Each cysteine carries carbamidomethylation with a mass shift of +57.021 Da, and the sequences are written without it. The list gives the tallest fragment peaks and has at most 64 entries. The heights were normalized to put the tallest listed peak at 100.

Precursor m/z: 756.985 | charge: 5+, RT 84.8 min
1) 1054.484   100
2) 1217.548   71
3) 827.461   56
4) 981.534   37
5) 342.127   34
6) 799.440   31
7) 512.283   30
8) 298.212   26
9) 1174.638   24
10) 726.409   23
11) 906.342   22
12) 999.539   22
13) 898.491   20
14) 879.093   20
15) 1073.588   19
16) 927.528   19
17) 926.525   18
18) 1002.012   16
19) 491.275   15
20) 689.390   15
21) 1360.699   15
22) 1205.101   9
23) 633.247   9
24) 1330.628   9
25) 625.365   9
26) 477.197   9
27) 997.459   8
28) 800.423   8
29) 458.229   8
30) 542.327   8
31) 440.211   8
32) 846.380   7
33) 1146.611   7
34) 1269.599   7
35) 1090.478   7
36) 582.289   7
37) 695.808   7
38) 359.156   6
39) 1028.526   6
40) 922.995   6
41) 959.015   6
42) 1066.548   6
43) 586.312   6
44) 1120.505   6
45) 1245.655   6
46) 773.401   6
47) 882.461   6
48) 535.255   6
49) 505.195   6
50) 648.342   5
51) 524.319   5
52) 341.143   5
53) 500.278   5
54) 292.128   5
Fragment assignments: 512.283: y4; 625.365: y5; 726.409: y6; 827.461: y7; 926.525: y8; 1073.588: y9; 1174.638: y10; 1245.655: y11; 1360.699: y12; 773.401: y14 2+; 922.995: y17 2+; 1002.012: y19 2+; 1205.101: y22 2+; 1269.599: y23 2+; 879.093: y24 3+; 359.156: b4; 458.229: b5; 586.312: b6; 799.440: b8; 898.491: b9; 999.539: b10; 500.278: b10 2+; 1146.611: b11; 800.423: y15-NH3 2+; 341.143: b4-H2O; 440.211: b5-H2O; 981.534: b10-H2O; 491.275: b10-H2O 2+; 292.128: YQ internal; 342.127: PED internal; 633.247: PEDYQ internal; 927.528: y8 13C
Top hit: AGETVKVNVTFPEDYQSADLAGKDATFVTTIHEVK [99%]
Molecular formula: C168H262N42O57 | Explained intensity: 59% | Backbone bonds with an ion: 21 of 34 | Protein match: Trigger factor (tig, Q8CWZ6) | Location: 209-243 | Species: Streptococcus mutans | Measured neutral mass: 3779.889 Da
Likely co-fragmented peptide: LALYGADYLMQEK, 2+, precursor 757.88. Ions: 298.212: b3; 535.255: y4; 997.459: y8; 1054.484: y9; 1217.548: y10; 1330.628: y11

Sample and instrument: The specimen is from Streptococcus mutans serotype C. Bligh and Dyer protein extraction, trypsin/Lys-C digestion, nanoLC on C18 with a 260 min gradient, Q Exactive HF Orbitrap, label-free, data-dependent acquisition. Experimental condition: material: cytoplasmic membrane; medium: Terleckyj defined medium; genotype: sfp deletion. Protease: trypsin. The experiment used Q Exactive HF as its mass spectrometer.